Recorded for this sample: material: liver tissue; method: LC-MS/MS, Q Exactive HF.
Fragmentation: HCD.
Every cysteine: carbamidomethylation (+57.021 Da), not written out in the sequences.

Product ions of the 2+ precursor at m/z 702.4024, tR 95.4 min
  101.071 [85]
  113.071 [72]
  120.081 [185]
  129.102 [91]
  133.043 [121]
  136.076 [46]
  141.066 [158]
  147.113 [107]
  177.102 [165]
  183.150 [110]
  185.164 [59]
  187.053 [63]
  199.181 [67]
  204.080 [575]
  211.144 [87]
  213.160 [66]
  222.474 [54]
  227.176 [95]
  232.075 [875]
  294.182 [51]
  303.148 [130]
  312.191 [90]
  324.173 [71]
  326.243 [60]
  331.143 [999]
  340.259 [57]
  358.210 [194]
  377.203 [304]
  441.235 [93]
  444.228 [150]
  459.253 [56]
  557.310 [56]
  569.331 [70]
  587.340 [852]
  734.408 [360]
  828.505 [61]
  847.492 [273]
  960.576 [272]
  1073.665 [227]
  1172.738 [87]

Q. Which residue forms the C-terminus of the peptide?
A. The residue is lysine (K).

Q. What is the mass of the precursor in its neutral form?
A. (m/z − 1.00728) × 2 = 1402.790 Da.

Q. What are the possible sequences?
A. CAVLLLFPITEK (99%)

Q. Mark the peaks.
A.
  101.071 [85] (unassigned)
  113.071 [72] (unassigned)
  120.081 [185] (F immonium)
  129.102 [91] (y(1)-H2O)
  133.043 [121] (a(1))
  136.076 [46] (unassigned)
  141.066 [158] (unassigned)
  147.113 [107] (y(1))
  177.102 [165] (unassigned)
  183.150 [110] (internal PI-CO)
  185.164 [59] (internal VL-CO)
  187.053 [63] (unassigned)
  199.181 [67] (internal LL-CO)
  204.080 [575] (a(2))
  211.144 [87] (internal PI)
  213.160 [66] (internal VL)
  222.474 [54] (unassigned)
  227.176 [95] (internal LL)
  232.075 [875] (b(2))
  294.182 [51] (internal PIT-H2O)
  303.148 [130] (a(3))
  312.191 [90] (internal PIT)
  324.173 [71] (unassigned)
  326.243 [60] (internal VLL)
  331.143 [999] (b(3))
  340.259 [57] (internal LLL)
  358.210 [194] (internal LFP)
  377.203 [304] (y(3))
  441.235 [93] (internal PITE)
  444.228 [150] (b(4))
  459.253 [56] (unassigned)
  557.310 [56] (b(5))
  569.331 [70] (y(5)-H2O)
  587.340 [852] (y(5))
  734.408 [360] (y(6))
  828.505 [61] (unassigned)
  847.492 [273] (y(7))
  960.576 [272] (y(8))
  1073.665 [227] (y(9))
  1172.738 [87] (y(10))

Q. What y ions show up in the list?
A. y1, y3, y5, y6, y7, y8, y9 and y10.